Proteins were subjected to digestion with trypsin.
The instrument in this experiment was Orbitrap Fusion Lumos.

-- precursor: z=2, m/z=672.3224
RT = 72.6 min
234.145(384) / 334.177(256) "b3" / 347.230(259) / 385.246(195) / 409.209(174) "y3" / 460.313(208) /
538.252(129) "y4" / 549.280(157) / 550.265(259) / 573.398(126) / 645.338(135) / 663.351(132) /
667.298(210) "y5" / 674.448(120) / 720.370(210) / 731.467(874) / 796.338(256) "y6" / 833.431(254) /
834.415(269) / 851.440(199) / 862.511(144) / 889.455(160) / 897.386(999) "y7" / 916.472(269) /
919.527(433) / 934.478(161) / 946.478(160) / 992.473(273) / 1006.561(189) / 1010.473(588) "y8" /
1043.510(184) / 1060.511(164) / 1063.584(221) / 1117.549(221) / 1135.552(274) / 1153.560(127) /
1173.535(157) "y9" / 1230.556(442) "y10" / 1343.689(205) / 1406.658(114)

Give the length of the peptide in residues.
A total of 11 residues.

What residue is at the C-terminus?
K, lysine.

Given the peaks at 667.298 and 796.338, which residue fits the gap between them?
Delta = 129.040; match: glutamate (E) (residue mass 129.043).

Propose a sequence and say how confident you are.
LGYLTEEEFDK 99%

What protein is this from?
Fumarase C C-terminal domain-containing protein (g.31437, A0A1B6FWX4, Cuerna arida), residues 115 to 125.

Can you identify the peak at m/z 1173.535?
The signal at m/z 1173.535 corresponds to y9, namely the last 9 residues (YLTEEEFDK), charge 1+.

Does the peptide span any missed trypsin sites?
No, none.

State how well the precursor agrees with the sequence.
Using the theoretical m/z of 672.3219, one obtains an error of +0.7 ppm.